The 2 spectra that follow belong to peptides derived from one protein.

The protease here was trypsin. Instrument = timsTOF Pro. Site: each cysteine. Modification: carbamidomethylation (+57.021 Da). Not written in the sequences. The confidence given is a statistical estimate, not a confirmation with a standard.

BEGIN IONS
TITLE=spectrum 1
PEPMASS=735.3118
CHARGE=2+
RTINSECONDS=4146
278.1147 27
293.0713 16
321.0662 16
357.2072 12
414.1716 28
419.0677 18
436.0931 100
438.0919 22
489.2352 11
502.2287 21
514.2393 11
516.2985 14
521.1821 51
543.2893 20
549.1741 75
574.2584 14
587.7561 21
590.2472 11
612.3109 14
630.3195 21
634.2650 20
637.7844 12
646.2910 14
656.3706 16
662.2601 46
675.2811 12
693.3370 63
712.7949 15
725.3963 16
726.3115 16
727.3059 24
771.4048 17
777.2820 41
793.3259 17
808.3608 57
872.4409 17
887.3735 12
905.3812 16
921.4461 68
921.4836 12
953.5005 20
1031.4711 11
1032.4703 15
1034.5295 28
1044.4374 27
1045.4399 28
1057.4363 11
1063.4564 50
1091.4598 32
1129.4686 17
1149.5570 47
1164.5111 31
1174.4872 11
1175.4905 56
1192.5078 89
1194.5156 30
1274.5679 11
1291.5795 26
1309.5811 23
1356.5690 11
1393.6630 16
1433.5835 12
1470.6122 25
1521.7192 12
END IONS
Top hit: CCDLLDKWTVC
Confidence in the match: 99%
Also possible: none
Peak annotations: 278.1147 is y2; 693.3370 is y5; 808.3608 is y6; 921.4461 is y7; 1034.5295 is y8; 1149.5570 is y9; 1309.5811 is y10; 321.0662 is b2; 436.0931 is b3; 549.1741 is b4; 662.2601 is b5; 777.2820 is b6; 905.3812 is b7; 1091.4598 is b8; 1192.5078 is b9; 1291.5795 is b10; 646.2910 is b10(2+); 887.3735 is b7-18; 1174.4872 is b9-18; 1175.4905 is b9-17; 587.7561 is b9-18(2+); 293.0713 is a2; 521.1821 is a4; 634.2650 is a5; 1164.5111 is a9; 726.3115 is prec-18(2+); 502.2287 is internal CDLL; 543.2893 is internal LDKW

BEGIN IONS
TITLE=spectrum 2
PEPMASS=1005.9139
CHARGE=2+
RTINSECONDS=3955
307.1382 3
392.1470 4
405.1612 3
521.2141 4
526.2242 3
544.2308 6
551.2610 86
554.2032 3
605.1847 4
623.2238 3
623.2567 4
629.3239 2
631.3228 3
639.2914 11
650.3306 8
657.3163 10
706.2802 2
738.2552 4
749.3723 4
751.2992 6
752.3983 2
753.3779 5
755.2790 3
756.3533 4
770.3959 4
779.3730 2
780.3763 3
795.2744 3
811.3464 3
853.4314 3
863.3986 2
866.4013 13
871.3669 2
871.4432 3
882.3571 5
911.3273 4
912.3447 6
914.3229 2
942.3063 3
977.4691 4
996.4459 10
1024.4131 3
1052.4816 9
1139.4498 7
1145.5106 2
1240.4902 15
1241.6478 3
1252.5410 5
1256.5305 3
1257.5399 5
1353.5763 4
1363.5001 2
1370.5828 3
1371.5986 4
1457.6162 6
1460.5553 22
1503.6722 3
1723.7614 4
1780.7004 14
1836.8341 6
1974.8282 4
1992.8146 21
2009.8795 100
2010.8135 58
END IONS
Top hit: VMCYSNGM[Oxidation]WSEVPFCK
Confidence in the match: 99%
Also possible: none
Peak annotations: 307.1382 is y2; 551.2610 is y4; 650.3306 is y5; 779.3730 is y6; 866.4013 is y7; 1052.4816 is y8; 1256.5305 is y10; 1370.5828 is y11; 1457.6162 is y12; 1780.7004 is y14; 554.2032 is b4; 755.2790 is b6; 1460.5553 is b12; 882.3571 is y14-17(2+); 623.2238 is b5-18; 738.2552 is b6-17; 795.2744 is b7-17; 942.3063 is b8-17; 2010.8135 is prec
Another precursor seems to contribute: SINNDIITDICTEDACR, charge 2, m/z 1005.45; its peaks: 521.2141 is y4; 544.2308 is b5; 657.3163 is b6; 751.2992 is y6; 770.3959 is b7; 871.4432 is b8; 911.3273 is y7; 1024.4131 is y8; 1240.4902 is y10; 1353.5763 is y11

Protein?
Complement factor H-like (LOC116046164, A0A8C9X943, Sander lucioperca).

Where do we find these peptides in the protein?
VMCYSNGMWSEVPFCK (322-337), CCDLLDKWTVC (395-405).

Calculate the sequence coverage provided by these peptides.
The peptides cover 27 of the 405 residues, i.e. 7%.